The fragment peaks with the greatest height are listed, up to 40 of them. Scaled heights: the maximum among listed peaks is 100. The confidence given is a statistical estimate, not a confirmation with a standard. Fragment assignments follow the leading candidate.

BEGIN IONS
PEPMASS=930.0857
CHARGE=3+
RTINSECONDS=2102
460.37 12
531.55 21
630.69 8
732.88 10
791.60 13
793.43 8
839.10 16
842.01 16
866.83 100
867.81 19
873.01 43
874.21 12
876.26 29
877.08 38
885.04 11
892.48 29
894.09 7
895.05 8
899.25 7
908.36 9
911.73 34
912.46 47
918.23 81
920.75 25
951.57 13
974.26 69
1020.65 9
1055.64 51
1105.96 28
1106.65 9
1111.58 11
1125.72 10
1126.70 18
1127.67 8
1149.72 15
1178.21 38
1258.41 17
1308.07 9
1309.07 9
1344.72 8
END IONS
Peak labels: 791.60 (y15^2), 839.10 (y23^3), 842.01 (y16^2), 873.01 (y24^3 or b17-H2O^2), 892.48 (y17^2), 908.36 (b18-H2O^2), 974.26 (y18^2 or b19^2), 1055.64 (y19^2), 1105.96 (y20^2), 1125.72 (b22^2), 1149.72 (y21^2), 1178.21 (y22^2), 1258.41 (y23^2 or b24^2), 1309.07 (y24^2)
Sequences that fit:
1) ATTC[Carbamidomethyl]GSTYYTTAQ[Deamidated]VNAAANAAC[Carbamidomethyl]QHVR [20%]
2) ATTC[Carbamidomethyl]GSTYYTTAQVNAAAN[Deamidated]AAC[Carbamidomethyl]QHVR [20%]
3) ATTC[Carbamidomethyl]GSTYYTTAQVN[Deamidated]AAANAAC[Carbamidomethyl]QHVR [20%]
4) ATTC[Carbamidomethyl]GSTYYTTAQVNAAANAAC[Carbamidomethyl]Q[Deamidated]HVR [20%]
Same sequence; the site is what is uncertain.
Observed mass: 2787.235 Da

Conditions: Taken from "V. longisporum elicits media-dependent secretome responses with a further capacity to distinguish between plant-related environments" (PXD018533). Sample origin: Verticillium longisporum. Sample details: strain: Vl43; material: culture supernatant (exoproteome); medium: simulated xylem medium; time: 4 days in test medium after 4 days pre-culture. The digestion used trypsin. Spectra from LTQ Orbitrap Velos, fragmentation method CID. Expect fragment mass errors of up to 0.5 m/z.